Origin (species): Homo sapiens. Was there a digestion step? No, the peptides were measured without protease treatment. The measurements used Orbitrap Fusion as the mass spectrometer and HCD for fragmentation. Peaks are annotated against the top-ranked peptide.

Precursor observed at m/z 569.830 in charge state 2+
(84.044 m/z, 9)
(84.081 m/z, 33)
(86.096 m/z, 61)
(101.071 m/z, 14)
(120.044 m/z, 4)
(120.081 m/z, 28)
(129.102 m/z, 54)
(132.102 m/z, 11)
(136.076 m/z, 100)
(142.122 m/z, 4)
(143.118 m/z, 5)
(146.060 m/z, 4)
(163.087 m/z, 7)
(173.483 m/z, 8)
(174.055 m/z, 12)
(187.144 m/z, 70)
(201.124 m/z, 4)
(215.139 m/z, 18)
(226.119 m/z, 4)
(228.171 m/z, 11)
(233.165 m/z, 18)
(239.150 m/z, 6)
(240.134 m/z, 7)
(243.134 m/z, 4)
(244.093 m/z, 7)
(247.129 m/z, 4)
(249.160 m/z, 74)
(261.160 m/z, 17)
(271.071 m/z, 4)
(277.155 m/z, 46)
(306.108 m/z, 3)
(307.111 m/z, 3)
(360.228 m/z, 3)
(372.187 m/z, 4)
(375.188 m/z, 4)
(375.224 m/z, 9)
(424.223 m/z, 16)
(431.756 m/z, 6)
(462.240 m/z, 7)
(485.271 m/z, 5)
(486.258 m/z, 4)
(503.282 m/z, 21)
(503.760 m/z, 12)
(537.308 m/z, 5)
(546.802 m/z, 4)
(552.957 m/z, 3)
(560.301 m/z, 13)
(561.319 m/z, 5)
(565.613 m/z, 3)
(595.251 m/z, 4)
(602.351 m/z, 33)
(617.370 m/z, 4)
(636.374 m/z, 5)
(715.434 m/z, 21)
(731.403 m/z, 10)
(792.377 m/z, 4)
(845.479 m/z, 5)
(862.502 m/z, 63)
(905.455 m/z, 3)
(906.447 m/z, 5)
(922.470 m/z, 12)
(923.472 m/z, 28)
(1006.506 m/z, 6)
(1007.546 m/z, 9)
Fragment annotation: 132.102: y1, 375.188: y3, 503.282: y4, 602.351: y5, 715.434: y6, 862.502: y7, 431.756: y7^2+, 277.155: b2, 424.223: b3, 537.308: b4, 636.374: b5, 243.134: y2-H2O, 485.271: y4-H2O, 486.258: y4-NH3, 845.479: y7-NH3, 249.160: a2, 561.319: parent-NH3^2+, 228.171: int(VK), 233.165: int(LF-CO), 244.093: int(NE), 261.160: int(LF), 360.228: int(FIV), 372.187: int(KNE), 84.044: E-H2O immonium, 84.081: K-NH3 immonium, 86.096: L/I immonium, 120.081: F immonium, 136.076: Y immonium
ID: YLFIVKNEL [99%]
Mods: none; Formula: C56H87N11O14; Matched intensity: 63%; Source protein: Sodium-coupled neutral amino acid symporter 1 (SLC38A1, Q9H2H9); Protein positions: 165-173